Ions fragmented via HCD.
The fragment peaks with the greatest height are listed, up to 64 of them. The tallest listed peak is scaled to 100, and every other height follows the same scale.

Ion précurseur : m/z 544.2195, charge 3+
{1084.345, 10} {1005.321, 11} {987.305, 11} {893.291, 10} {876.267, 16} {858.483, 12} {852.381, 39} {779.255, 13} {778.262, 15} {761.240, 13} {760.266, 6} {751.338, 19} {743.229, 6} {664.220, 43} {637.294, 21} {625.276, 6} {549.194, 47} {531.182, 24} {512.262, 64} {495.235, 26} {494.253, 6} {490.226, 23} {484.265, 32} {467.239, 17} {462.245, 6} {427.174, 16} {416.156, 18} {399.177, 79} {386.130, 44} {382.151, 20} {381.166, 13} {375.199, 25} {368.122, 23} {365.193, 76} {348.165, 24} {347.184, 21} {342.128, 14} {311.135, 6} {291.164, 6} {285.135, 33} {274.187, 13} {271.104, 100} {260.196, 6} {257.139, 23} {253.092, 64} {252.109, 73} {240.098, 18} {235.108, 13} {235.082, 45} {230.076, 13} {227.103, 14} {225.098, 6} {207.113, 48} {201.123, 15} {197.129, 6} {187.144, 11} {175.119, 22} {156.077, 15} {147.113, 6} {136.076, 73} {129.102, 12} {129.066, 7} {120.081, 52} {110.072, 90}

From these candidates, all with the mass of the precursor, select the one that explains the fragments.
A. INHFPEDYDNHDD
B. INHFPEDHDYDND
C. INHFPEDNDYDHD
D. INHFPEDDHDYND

Candidate C: INHFPEDNDYDHD. The number of matched b and y ions is 5 for A, 4 for B, 8 for C and 4 for D.

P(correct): 0.99
Fragment matches:
271.104  y_2+ +HD
386.130  y_3+ +D
549.194  y_4+ +Y
664.220  y_5+ +D
778.262  y_6+ +N
893.291  y_7+ +D
365.193  b_3+ +INH
512.262  b_4+ +F
253.092  y_2-H2O+
368.122  y_3-H2O+
531.182  y_4-H2O+
761.240  y_6-NH3+
876.267  y_7-NH3+
347.184  b_3-H2O+
348.165  b_3-NH3+
494.253  b_4-H2O+
495.235  b_4-NH3+
484.265  a_4+
227.103  int. PE
230.076  int. DN
252.109  int. NH
257.139  int. HF-CO
285.135  int. HF
342.128  int. PED
399.177  int. NHF
416.156  int. YDH
110.072  immonium H
120.081  immonium F
136.076  immonium Y